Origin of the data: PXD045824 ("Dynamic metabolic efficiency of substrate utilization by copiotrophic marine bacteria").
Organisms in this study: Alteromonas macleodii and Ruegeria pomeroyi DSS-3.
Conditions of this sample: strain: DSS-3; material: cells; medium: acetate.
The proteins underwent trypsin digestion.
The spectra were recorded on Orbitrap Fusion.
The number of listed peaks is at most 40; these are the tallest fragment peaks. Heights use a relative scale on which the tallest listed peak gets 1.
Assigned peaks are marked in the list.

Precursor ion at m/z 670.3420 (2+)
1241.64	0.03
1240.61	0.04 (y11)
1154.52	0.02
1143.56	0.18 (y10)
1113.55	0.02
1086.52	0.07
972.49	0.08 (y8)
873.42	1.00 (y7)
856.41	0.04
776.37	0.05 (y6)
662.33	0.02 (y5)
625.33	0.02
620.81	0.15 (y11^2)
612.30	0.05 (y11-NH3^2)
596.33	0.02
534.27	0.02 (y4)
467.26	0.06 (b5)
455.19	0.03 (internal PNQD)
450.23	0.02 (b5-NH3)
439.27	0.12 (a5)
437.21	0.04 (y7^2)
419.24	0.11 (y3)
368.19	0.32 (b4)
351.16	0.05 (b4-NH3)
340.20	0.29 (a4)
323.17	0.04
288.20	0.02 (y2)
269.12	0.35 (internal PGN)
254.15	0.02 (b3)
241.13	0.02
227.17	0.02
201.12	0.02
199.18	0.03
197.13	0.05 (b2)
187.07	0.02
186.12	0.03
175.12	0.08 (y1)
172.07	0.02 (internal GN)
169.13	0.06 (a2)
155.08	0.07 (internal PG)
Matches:
* VPGNVPNQDMLR (secure, 99%)
PTMs: none | Elemental formula: C56H94N18O18S | Calculated mass: 1338.6714 Da | Error: -1.5 ppm | Share of listed intensity explained: 90% | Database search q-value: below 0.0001 | From protein: Lysine--tRNA ligase (lysS, Q5LW87) | Organism: Ruegeria pomeroyi | Observed mass: 1338.669 Da | Order taken from the database: none